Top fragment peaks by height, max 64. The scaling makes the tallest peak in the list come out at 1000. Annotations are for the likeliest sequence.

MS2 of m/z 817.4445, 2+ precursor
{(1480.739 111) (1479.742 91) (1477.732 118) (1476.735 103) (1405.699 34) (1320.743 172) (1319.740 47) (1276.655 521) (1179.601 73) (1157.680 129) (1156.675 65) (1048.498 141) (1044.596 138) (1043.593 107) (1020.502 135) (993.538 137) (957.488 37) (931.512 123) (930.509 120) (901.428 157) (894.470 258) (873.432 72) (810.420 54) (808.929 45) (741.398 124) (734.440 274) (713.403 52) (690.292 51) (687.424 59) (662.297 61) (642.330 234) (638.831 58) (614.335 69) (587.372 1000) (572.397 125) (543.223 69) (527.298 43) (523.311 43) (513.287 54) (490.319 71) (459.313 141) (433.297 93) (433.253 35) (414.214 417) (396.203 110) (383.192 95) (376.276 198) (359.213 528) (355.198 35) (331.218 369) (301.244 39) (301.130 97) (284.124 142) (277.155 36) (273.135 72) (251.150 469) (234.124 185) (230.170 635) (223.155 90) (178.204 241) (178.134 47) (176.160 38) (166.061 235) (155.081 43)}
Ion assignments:
y1+ +K[+229.1629]: 376.276
y2+ +M[+15.9949]: 523.311
b2+ +IH: 251.150
b3+ +Y: 414.214
b4+ +L: 527.298
y2-CH4SO+: 459.313
y3-CH4SO+: 572.397
y4-CH4SO+: 687.424
y6-CH4SO+: 930.509
y7-CH4SO+: 1043.593
y8-CH4SO+: 1156.675
y9-CH4SO+: 1319.740
b3-H2O+: 396.203
a2+: 223.155
precursor-NH3++: 808.929
whole tag: 230.170
y6-CH4SO+ M+1: 931.512
y7-CH4SO+ M+1: 1044.596
Candidate: IHYLLNEDIM[+15.9949]K[+229.1629], 75%
Observed mass: 1632.874 Da

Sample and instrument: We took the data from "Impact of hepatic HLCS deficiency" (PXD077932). The sample analysed here came from Mus musculus. Sample conditions: run type: fraction series; material: liver; genotype: Hlcs floxed; time: 24 h fasted; tmt mix: eGFP-injected control and iCre-injected Hlcs liver knockout; fraction: 13. The proteins underwent trypsin digestion. For these measurements the instrument was Orbitrap Fusion Lumos and fragmentation was done by HCD.